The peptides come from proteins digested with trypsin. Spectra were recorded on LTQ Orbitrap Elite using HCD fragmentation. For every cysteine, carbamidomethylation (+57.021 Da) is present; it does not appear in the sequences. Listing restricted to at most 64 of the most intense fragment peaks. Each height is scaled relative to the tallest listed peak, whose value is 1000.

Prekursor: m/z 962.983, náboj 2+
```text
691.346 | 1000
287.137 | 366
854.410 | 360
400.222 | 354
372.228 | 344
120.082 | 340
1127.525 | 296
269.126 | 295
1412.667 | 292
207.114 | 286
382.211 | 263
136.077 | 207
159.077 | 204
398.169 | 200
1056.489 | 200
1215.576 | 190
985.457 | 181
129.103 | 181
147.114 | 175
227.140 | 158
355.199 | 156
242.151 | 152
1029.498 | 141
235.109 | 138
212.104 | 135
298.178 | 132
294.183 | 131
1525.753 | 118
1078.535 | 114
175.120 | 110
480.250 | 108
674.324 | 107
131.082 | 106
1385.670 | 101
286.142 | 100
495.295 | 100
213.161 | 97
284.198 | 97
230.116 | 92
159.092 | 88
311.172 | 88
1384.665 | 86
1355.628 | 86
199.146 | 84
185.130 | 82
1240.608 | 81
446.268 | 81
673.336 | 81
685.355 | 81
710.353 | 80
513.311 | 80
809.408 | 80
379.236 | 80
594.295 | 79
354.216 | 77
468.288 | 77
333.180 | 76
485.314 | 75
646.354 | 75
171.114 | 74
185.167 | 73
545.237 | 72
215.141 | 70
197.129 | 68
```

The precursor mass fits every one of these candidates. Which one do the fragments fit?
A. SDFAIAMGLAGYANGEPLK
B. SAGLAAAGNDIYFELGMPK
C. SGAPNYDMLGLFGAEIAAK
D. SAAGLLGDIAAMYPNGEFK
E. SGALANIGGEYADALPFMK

D, peptide SAAGLLGDIAAMYPNGEFK. b and y ions matched to peaks: 1 for A, 4 for B, 1 for C, 19 for D and 3 for E.

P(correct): 0.99
Peaks accounted for: 147.114 y1 | 294.183 y2 | 480.250 y4 | 594.295 y5 | 691.346 y6 | 854.410 y7 | 985.457 y8 | 1056.489 y9 | 1127.525 y10 | 1240.608 y11 | 1355.628 y12 | 1412.667 y13 | 1525.753 y14 | 159.077 b2 | 230.116 b3 | 287.137 b4 | 400.222 b5 | 513.311 b6 | 685.355 b8 | 129.103 y1-H2O | 673.336 y6-H2O | 674.324 y6-NH3 | 212.104 b3-H2O | 269.126 b4-H2O | 382.211 b5-H2O | 495.295 b6-H2O | 131.082 a2 | 372.228 a5 | 485.314 a6 | 171.114 int(GL) | 185.130 int(IA) | 242.151 int(AGL) | 284.198 int(GLL) | 286.142 int(LGD) | 398.169 int(PNGE) | 545.237 int(PNGEF) | 120.082 imm. F | 136.077 imm. Y
Another precursor seems to contribute: SFSDTGIWGYYAEIADK (2+), giving 235.109 b2 | 333.180 y3 | 446.268 y4 | 809.408 y7 | 1029.498 y9 | 1215.576 y10